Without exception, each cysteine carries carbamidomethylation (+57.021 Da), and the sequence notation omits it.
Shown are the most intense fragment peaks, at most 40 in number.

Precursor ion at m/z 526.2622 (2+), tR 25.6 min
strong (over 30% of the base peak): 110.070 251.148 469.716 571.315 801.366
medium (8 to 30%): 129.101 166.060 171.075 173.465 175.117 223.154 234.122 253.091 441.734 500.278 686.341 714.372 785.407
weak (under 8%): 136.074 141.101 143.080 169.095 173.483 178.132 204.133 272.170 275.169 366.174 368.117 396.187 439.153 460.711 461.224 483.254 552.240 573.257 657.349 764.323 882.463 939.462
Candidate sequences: {"IHDDAPLDR": "99%"}
Mods: none; Mass error: +0.4 ppm; Cleavages seen: 6 of 8; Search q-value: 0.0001; Taxon: Labeo rohita; Precursor neutral mass: 1050.510 Da; Residues whose order the peaks leave open: P6-D8
Annotation: 110.070 = immonium H, 141.101 = int. AP-CO, 169.095 = int. AP, 175.117 = y1, 223.154 = a2, 251.148 = b2, 253.091 = int. HD, 366.174 = b3, 368.117 = int. HDD, 439.153 = int. HDDA, 460.711 = y8-H2O²⁺, 469.716 = y8²⁺, 483.254 = y4-NH3, 500.278 = y4, 552.240 = b5, 571.315 = y5, 686.341 = y6, 801.366 = y7

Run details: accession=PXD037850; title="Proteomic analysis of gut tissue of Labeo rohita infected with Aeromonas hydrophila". The sample originates from Labeo rohita. Experimental condition: material: intestine tissue; treatment: vehicle (PBS injection); time: 48 hours post infection. The proteins had been digested by trypsin. Instrument and fragmentation method: Orbitrap Fusion, HCD.